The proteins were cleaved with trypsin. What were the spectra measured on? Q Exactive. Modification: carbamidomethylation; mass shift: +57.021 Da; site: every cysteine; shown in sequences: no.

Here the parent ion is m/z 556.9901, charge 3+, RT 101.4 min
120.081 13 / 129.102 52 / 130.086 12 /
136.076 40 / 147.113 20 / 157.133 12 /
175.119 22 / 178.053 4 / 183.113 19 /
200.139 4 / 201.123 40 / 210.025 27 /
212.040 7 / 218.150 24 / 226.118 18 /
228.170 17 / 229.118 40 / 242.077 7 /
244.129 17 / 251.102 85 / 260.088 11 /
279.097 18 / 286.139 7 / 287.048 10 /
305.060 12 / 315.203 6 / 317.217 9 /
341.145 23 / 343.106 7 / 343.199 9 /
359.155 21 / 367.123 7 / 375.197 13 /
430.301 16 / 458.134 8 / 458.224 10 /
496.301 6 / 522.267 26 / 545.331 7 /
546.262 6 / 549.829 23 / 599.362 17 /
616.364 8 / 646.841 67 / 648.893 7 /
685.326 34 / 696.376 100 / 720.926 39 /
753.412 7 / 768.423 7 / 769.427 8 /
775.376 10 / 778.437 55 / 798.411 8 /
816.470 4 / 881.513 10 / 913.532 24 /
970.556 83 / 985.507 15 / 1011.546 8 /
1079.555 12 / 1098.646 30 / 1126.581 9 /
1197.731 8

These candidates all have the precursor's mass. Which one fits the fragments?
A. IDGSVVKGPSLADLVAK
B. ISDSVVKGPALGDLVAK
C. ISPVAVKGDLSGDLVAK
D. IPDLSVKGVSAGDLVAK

Option A.

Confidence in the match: 0.99
Fragment assignments: 147.113 (y(1)); 218.150 (y(2)); 317.217 (y(3)); 430.301 (y(4)); 545.331 (y(5)); 616.364 (y(6)); 913.532 (y(9)); 970.556 (y(10)); 1098.646 (y(11)); 549.829 (y(11)++); 599.362 (y(12)++); 648.893 (y(13)++); 720.926 (y(15)++); 778.437 (y(16)++); 229.118 (b(2)); 286.139 (b(3)); 129.102 (y(1)-H2O); 130.086 (y(1)-NH3); 200.139 (y(2)-H2O); 769.427 (y(16)-H2O++); 753.412 (b(16)-NH3++); 201.123 (a(2)); 226.118 (int GSV-H2O); 242.077 (int DGS-H2O); 244.129 (int GSV); 260.088 (int DGS); 343.199 (int GSVV); 359.155 (int DGSV)
Likely interfering peptide: DYVGRPSPLYFAER [z=3] - 175.119 (y(1)); 279.097 (b(2)); 375.197 (y(3)); 522.267 (y(4)); 685.326 (y(5)); 775.376 (b(7)); 798.411 (y(6)); 985.507 (b(9)); 1079.555 (y(9))